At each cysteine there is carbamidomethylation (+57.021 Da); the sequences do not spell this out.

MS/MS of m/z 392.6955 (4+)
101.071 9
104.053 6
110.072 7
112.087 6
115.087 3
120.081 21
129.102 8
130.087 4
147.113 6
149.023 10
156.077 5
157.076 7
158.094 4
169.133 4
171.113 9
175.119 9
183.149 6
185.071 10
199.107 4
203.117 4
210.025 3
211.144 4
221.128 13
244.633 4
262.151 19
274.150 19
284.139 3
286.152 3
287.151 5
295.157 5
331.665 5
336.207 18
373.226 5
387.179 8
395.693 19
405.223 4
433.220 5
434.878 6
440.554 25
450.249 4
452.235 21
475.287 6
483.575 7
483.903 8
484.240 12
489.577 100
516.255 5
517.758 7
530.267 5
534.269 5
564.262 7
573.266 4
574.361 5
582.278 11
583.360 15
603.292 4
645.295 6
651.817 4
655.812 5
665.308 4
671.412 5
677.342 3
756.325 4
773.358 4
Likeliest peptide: TFREMLQDRESR, probability 0.99
Modified residues: none; Calculated monoisotopic mass: 1566.7573 Da; Explained intensity: 63%; Cleavages seen: 10 of 11; Protein match: LIM domain only 7 (Lmo7, A0AAQ4VMW3); Order not fixed by the main ion series: R9-E10
Fragment ions:
101.07: imm Q
104.05: imm M
112.09: imm R-17
120.08: imm F
158.09: y1-17
175.12: y1
203.12: b3^2
221.13: a2
262.15: y2
274.15: y4^2
286.15: internal-RE
331.67: y5^2
387.18: y6-17^2
395.69: y6^2
405.22: b3
433.22: internal-FRE
440.55: y10^3
452.24: y7^2
489.58: y11^3
516.26: b4-18
517.76: y8^2
530.27: y4-17
534.27: b4
564.26: internal-FREM
573.27: y9-18^2
582.28: y9^2
645.30: y5-17
651.82: y10-17^2
665.31: b5
773.36: y6-17

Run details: Sample species: Mus musculus. Digestion of the proteins employed trypsin. Source instrument: Q Exactive.